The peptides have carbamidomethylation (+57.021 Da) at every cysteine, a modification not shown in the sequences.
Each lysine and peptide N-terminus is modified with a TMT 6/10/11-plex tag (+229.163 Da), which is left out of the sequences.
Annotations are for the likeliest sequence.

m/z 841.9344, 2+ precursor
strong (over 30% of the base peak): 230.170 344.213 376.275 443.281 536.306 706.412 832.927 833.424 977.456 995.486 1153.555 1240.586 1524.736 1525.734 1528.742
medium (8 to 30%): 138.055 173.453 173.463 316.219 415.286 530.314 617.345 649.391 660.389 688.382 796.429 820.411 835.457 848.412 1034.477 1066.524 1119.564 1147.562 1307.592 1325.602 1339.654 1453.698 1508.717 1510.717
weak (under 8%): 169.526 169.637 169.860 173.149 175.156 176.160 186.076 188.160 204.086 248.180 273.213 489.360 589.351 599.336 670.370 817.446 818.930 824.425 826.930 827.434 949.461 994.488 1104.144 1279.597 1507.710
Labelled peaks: 230.170 -> intact tag; 344.213 -> b1+; 833.424 -> p-NH3++; 1240.586 -> y9+; 706.412 -> y4+; 443.281 -> b2+; 536.306 -> y2+; 376.275 -> y1+; 1153.555 -> y8+; 832.927 -> p-H2O++; 977.456 -> b7+; 995.486 -> y6+; 530.314 -> b3+; 415.286 -> a2+; 1339.654 -> y10+; 688.382 -> b5+; 1066.524 -> y7+; 617.345 -> b4+; 1034.477 -> b8+; 1147.562 -> b9+; 848.412 -> b6+; 835.457 -> y5+; 1307.592 -> b10+; 649.391 -> y3+; 1119.564 -> a9+; 316.219 -> a1+; 660.389 -> a5+; 949.461 -> a7+; 599.336 -> b4-H2O+; 670.370 -> b5-H2O+; 1279.597 -> a10+; 589.351 -> a4+; 817.446 -> y5-H2O+
Hits:
1) NVSSACEGLCK (high, 99%)
Theoretical neutral mass: 1681.8533 Da | Mass error: +0.5 ppm | Share of listed intensity explained: 67% | Bond coverage: 10 of 10 | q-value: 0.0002 | Taxon: Homo sapiens | Precursor neutral mass: 1681.854 Da

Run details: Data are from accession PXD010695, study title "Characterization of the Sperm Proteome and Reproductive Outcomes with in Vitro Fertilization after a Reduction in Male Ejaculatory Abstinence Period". The sample was prepared from Homo sapiens. Recorded for this sample: material: sperm from semen; clinical group: normal. Proteolytic enzyme: trypsin. Setup: Orbitrap Fusion, HCD.